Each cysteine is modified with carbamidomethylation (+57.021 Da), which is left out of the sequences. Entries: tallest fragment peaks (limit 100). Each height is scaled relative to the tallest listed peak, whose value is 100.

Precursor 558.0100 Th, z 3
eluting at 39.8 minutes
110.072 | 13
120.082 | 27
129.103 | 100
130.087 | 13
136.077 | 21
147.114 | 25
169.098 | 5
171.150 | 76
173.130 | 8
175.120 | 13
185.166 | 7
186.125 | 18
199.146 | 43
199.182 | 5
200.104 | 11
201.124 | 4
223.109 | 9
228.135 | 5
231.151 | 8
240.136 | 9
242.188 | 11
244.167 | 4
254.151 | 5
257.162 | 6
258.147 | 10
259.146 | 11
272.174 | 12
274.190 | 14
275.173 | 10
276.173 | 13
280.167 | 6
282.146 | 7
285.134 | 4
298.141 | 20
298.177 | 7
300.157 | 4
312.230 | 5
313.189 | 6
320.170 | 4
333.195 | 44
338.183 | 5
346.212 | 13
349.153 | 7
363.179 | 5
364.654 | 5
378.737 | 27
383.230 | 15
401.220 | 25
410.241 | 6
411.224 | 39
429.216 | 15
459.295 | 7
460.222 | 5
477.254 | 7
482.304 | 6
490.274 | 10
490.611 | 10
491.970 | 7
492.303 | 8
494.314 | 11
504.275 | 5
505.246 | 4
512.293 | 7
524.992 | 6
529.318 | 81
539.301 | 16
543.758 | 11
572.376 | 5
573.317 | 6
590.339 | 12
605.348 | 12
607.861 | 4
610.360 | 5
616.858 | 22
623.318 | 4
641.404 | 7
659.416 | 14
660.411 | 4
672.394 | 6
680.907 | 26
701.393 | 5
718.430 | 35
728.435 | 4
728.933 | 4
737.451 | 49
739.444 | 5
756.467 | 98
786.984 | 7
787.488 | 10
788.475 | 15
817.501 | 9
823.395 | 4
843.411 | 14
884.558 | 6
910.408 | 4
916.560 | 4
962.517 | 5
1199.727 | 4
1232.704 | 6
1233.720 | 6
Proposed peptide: VVIKSNFKPSLLAQK
Match confidence: near certain, 99%
PTMs: none
Formula: C78H134N20O20
Calculated mass: 1671.0083 Da
Backbone bonds with an ion: 13 of 14
Order not shown by the fragments: S5-N6
Peak annotations: 120.082 = F immonium, 129.103 = y1-H2O, 130.087 = y1-NH3, 147.114 = y1, 171.150 = a2, 199.146 = b2, 257.162 = y2-H2O, 258.147 = y2-NH3, 275.173 = y2, 280.167 = internal PSL-H2O, 298.177 = internal PSL, 312.230 = b3, 313.189 = internal KPS, 346.212 = y3, 349.153 = internal SNF, 378.737 = y7++, 459.295 = y4, 482.304 = internal PSLLA, 491.970 = y13+++, 492.303 = y13+++ isotope, 524.992 = y14+++, 572.376 = y5, 607.861 = y11-H2O++, 610.360 = internal PSLLAQ, 616.858 = y11++, 641.404 = b6, 659.416 = y6, 672.394 = y12-NH3++, 680.907 = y12++, 728.435 = y13-H2O++, 728.933 = y13-NH3++, 737.451 = y13++, 739.444 = y7-NH3, 756.467 = y7, 786.984 = y14++, 787.488 = y14++ isotope, 788.475 = b7, 884.558 = y8, 916.560 = b8, 1232.704 = y11

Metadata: The sample originates from Homo sapiens. The protein sample was treated with trypsin for digestion. The peptide ions were fragmented by HCD.